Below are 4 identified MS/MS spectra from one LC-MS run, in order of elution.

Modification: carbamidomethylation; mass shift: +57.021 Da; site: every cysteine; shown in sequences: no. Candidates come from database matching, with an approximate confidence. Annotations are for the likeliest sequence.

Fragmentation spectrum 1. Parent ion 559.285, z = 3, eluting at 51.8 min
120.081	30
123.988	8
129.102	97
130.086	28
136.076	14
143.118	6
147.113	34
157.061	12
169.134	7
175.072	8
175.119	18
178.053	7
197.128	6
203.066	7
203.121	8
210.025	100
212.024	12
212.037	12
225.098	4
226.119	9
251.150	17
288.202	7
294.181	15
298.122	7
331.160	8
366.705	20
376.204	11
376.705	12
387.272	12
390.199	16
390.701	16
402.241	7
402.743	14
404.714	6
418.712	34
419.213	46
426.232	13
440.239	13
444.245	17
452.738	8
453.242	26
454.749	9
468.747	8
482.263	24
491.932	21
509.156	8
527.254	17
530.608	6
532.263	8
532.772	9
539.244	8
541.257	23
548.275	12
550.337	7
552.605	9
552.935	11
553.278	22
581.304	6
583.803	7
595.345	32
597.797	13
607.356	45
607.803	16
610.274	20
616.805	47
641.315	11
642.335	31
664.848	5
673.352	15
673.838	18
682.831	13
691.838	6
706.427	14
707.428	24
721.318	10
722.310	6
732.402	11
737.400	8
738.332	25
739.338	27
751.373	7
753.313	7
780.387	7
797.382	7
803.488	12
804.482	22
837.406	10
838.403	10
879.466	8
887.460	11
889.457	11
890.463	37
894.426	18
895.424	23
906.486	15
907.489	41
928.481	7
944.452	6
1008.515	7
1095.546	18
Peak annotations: 147.11 (y1 +K) | 294.18 (y2 +F) | 482.26 (y4 +ST) | 595.35 (y5 +L) | 732.40 (y6 +H) | 366.71 (y6^2) | 879.47 (y7 +F) | 440.24 (y7^2) | 1008.52 (y8 +E) | 1095.55 (y9 +S) | 548.28 (y9^2) | 616.81 (y10^2 +H) | 673.35 (y11^2 +L) | 737.40 (y12^2 +K) | 491.93 (y12^3) | 203.07 (b2 +SD) | 331.16 (b3 +K) | 444.25 (b4 +L) | 581.30 (b5 +H) | 797.38 (b7 +SE) | 944.45 (b8 +F) | 541.26 (b9^2 +H) | 597.80 (b10^2 +L) | 641.32 (b11^2 +S) | 691.84 (b12^2 +T) | 129.10 (y1-H2O) | 130.09 (y1-NH3) | 607.80 (y10-H2O^2) | 426.23 (b4-H2O) | 682.83 (b12-H2O^2) | 175.07 (a2) | 553.28 (parent-H2O^3) | 120.08 (immonium F)
Assignment: SDKLHSEFHLSTFK 0.99
Mods: none
Calculated monoisotopic mass: 1674.8366 Da
Protein's organism: Homo sapiens
Neutral mass: 1674.833 Da
Stretches of unproven order: S1-D2

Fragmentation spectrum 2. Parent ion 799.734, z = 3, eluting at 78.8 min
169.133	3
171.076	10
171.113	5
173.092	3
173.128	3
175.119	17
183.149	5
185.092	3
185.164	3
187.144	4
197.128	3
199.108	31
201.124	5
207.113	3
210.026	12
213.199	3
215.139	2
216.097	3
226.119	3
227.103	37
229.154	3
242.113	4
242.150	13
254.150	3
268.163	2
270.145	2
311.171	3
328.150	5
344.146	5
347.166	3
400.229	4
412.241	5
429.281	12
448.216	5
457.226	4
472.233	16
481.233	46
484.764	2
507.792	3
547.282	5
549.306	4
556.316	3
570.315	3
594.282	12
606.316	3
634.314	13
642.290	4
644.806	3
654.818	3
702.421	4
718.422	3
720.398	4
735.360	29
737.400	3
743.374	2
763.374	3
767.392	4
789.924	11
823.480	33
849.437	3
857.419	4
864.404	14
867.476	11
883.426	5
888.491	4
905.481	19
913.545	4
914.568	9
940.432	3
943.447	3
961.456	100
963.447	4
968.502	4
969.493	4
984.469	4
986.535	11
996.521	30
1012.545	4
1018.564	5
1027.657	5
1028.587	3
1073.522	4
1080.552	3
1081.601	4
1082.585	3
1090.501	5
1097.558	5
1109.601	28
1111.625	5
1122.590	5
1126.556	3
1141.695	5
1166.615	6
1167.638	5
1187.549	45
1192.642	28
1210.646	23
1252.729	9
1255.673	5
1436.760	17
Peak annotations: 175.12 (y1 +R) | 347.17 (y3 +GD) | 448.22 (y4 +T) | 547.28 (y5 +V) | 634.31 (y6 +S) | 735.36 (y7 +T) | 864.40 (y8 +E) | 961.46 (y9 +P) | 481.23 (y9^2) | 1090.50 (y10 +E) | 1187.55 (y11 +P) | 594.28 (y11^2) | 644.81 (y12^2 +T) | 171.11 (b2 +LG) | 242.15 (b3 +A) | 720.40 (b7) | 867.48 (b8 +F) | 996.52 (b9 +E) | 1109.60 (b10 +I) | 1210.65 (b11 +T) | 1436.76 (b13 +PE) | 767.39 (b14^2 +P) | 216.10 (y4-NH3^2) | 943.45 (y9-H2O) | 472.23 (y9-H2O^2) | 1192.64 (b11-H2O) | 1081.60 (a10) | 173.13 (internal VT-CO) | 187.14 (internal IT-CO) | 197.13 (internal IT-H2O) | 199.11 (internal TP) | 201.12 (internal VT) | 215.14 (internal IT) | 227.10 (internal PE) | 328.15 (internal TPE)
Assignment: LGALLDHFEITPEPETSVTGDR 0.99
Mods: none
Calculated monoisotopic mass: 2396.1860 Da
Protein's organism: Homo sapiens
Neutral mass: 2396.180 Da
Stretches of unproven order: L1-G2, L4-H7, G20-D21

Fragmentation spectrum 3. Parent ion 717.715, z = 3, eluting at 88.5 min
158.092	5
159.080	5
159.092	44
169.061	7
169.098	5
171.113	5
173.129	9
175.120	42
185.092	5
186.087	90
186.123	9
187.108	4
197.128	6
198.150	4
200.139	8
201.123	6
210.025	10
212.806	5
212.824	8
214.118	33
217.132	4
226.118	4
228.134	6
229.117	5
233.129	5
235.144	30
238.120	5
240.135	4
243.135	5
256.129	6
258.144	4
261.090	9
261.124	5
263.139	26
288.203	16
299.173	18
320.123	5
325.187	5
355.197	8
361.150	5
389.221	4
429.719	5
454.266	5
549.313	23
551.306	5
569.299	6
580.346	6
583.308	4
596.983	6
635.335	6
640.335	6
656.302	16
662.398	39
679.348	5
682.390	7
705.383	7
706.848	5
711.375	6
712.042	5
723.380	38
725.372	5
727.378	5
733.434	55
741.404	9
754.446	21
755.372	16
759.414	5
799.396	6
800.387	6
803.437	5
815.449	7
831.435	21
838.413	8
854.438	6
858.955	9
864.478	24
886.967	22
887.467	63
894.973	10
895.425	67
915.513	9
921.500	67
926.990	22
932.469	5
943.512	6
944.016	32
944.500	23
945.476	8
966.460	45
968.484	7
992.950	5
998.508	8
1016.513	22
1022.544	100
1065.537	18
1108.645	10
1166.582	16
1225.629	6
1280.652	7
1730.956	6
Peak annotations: 175.12 (y1 +R) | 288.20 (y2 +I) | 549.31 (y4 +NF) | 662.40 (y5 +L) | 733.43 (y6 +A) | 864.48 (y7 +M) | 921.50 (y8 +G) | 1022.54 (y9 +T) | 926.99 (y17^2) | 186.09 (b2 +AN) | 299.17 (b3 +L) | 1016.51 (b10) | 932.47 (b18^2) | 169.06 (b2-NH3) | 727.38 (b7-NH3) | 998.51 (b10-H2O) | 635.34 (b13-H2O^2) | 158.09 (a2) | 712.04 (parent-NH3^3) | 325.19 (internal NLP) | 389.22 (internal PYK)
Assignment: ANLPYKGGNTLTGMALNFIR 0.99
Mods: none
Calculated monoisotopic mass: 2150.1306 Da
Protein's organism: Homo sapiens
Neutral mass: 2150.123 Da
Stretches of unproven order: A1-N2, P4-T10, N17-F18

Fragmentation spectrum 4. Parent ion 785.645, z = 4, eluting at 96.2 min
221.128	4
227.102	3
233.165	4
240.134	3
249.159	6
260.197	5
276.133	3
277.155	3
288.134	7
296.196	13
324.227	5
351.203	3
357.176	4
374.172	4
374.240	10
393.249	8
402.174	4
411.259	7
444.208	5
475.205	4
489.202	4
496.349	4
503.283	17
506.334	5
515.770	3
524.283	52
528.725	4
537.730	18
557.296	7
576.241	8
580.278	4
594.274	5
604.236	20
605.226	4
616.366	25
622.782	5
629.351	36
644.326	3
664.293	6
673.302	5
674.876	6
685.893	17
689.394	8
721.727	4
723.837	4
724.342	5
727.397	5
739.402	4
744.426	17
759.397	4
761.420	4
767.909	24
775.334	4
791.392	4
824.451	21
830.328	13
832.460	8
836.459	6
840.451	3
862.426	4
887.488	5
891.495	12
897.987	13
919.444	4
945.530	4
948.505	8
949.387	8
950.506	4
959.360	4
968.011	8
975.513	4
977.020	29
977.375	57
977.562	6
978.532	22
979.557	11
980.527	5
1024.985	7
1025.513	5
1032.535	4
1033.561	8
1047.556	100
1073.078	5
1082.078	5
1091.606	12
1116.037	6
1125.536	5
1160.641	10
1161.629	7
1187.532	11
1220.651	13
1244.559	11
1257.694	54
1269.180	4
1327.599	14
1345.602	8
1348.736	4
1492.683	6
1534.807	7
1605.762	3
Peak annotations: 260.20 (y2 +IK) | 374.24 (y3 +N) | 503.28 (y4 +E) | 616.37 (y5 +I) | 744.43 (y6 +Q) | 891.50 (y7 +F) | 978.53 (y8 +S) | 1091.61 (y9 +I) | 1220.65 (y10 +E) | 1348.74 (y11 +K) | 674.88 (y11^2) | 739.40 (y12^2 +E) | 1534.81 (y13 +G) | 767.91 (y13^2) | 824.45 (y14^2 +I) | 897.99 (y15^2 +F) | 948.51 (y16^2 +T) | 977.02 (y17^2 +G) | 1033.56 (y18^2 +L) | 1082.08 (y19^2 +P) | 721.73 (y19^3) | 604.24 (b5) | 830.33 (b7 +PE) | 489.20 (b8^2 +F) | 537.73 (b9^2 +P) | 1187.53 (b10 +L) | 594.27 (b10^2) | 1244.56 (b11 +G) | 622.78 (b11^2) | 1345.60 (b12 +T) | 673.30 (b12^2) | 1492.68 (b13 +F) | 1605.76 (b14 +I) | 1024.99 (b18^2) | 727.40 (y6-NH3) | 759.40 (y13-NH3^2) | 968.01 (y17-H2O^2) | 1073.08 (y19-H2O^2) | 528.73 (b9-H2O^2) | 1327.60 (b12-H2O) | 664.29 (b12-H2O^2) | 1116.04 (b20-H2O^2) | 576.24 (a5) | 227.10 (internal PE) | 276.13 (internal FQ) | 357.18 (internal IEN) | 374.17 (internal PEF) | 402.17 (internal TYH) | 444.21 (internal GEKE)
Assignment: SDTYHPEFPLGTFIGEKEISFQIENIK 0.99
Mods: none
Calculated monoisotopic mass: 3138.5550 Da
Protein's organism: Homo sapiens
Neutral mass: 3138.551 Da
Stretches of unproven order: S1-H5, P6-E7, I26-K27

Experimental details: This one is from Homo sapiens. Recorded for this sample: material: lung tissue; clinical group: adjacent non-malignant lung tissue; method: nanoLC-MS/MS, Q Exactive Plus, data-dependent, label-free. Fragmentation | HCD.